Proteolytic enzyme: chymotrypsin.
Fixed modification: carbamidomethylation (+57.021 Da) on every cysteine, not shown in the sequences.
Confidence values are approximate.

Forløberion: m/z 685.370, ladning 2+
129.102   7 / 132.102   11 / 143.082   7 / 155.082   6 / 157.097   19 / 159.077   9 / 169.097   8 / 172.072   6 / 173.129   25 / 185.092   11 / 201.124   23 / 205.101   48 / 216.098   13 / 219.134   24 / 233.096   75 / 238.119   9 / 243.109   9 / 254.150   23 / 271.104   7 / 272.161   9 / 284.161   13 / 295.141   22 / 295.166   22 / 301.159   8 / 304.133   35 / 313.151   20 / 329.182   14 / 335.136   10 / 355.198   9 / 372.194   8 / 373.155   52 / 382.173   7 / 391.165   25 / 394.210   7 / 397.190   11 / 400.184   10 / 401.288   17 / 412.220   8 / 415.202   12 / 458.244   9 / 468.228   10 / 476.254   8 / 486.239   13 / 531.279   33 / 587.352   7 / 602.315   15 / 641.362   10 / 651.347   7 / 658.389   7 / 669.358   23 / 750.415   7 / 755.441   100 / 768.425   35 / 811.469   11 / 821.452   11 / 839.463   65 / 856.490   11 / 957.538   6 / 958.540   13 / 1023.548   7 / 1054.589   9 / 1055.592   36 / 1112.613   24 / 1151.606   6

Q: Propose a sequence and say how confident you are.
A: KESGPGLVAPSQSL
Chance of being right: 99%

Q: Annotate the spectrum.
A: 132.10 y1+ | 201.12 y2-H2O+ | 219.13 y2+ | 295.14 int(PSQ-H2O) | 313.15 int(PSQ) | 329.18 y3-H2O+ | 355.20 int(VAPS) | 400.18 int(PSQS) | 531.28 y5+ | 602.32 y6+ | 641.36 a7+ | 651.35 b7-H2O+ | 669.36 b7+ | 750.42 b8-H2O+ | 768.43 b8+ | 811.47 a9+ | 821.45 b9-H2O+ | 839.46 b9+ | 1023.55 b11+ | 1151.61 b12+

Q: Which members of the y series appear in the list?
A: y1, y2, y5 and y6.

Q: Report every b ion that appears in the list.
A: b7, b8, b9, b11 and b12.